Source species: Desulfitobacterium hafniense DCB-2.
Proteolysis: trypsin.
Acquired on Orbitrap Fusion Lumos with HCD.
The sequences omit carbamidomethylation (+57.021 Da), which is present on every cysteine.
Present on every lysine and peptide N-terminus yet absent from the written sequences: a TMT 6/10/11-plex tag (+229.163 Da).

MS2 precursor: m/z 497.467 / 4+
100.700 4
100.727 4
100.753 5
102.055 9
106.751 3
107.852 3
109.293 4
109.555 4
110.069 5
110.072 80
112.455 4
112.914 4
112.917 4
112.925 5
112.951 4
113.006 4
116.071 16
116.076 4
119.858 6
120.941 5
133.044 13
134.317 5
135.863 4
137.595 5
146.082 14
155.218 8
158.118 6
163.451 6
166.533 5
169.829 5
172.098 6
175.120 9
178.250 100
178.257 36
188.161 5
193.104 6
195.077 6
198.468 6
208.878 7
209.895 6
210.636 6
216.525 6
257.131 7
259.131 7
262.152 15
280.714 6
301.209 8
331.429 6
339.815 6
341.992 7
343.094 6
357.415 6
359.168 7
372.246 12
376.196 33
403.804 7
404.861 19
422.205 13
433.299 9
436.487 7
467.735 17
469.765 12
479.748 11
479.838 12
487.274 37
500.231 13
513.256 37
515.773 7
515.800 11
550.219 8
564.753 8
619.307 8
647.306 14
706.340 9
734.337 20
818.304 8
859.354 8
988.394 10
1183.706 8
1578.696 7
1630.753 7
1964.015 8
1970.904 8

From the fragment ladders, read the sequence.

From precursor m/z 497.467 and charge 4+, the neutral mass comes to 1985.839 Da.

y-ion series, C-terminus onward, starting at 19.018 (water plus a proton):
y1 175.120: +156.102 = R
y2 262.152: +87.032 = S
y3 376.196: +114.044 = N
y4 513.256: +137.060 = H
y? 859.354: +346.098 = a gap that may be C(+57.02) + W (this step gives no order)
y? 988.394: +129.040 = E
From the final y ion to the whole peptide (MH+): 998.45 = a gap (residues unknown)

b ions: N-terminus first, starting mass one proton (1.007):
b1 301.209: +300.202 = A with the terminal +229.16
b2 372.246: +71.037 = A
b3 487.274: +115.028 = D
b4 647.306: +160.032 = C(+57.02)
b5 734.337: +87.031 = S

Across the two ladders, b 734.337 to the complement of y 988.394: 265.12 = a gap that may be H + Q (this step gives no order)

Result: AADCS(265.12 Da)E(346.098 Da)HNSR, incomplete where a mass is shown.

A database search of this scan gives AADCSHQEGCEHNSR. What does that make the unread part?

265.12 = HQ (calculated 265.117)
346.098 = GC[Carbamidomethyl]E (calculated 346.095)
Peptide mass: 1985.827 Da (calculated).

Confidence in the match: 99%
Ions assigned:
immonium H: 110.072
y4: 513.256
b3: 487.274
y3: 376.196
b5: 734.337
y2: 262.152
b4: 647.306
immonium C(cam): 133.044
b7^2: 500.231
b2: 372.246
y8: 988.394
y1: 175.120
immonium E: 102.055
a5: 706.340
b1: 301.209
y7: 859.354
a4: 619.307
y9-NH3^2: 550.219
b8^2: 564.753
y4^2: 257.131
y3-NH3: 359.168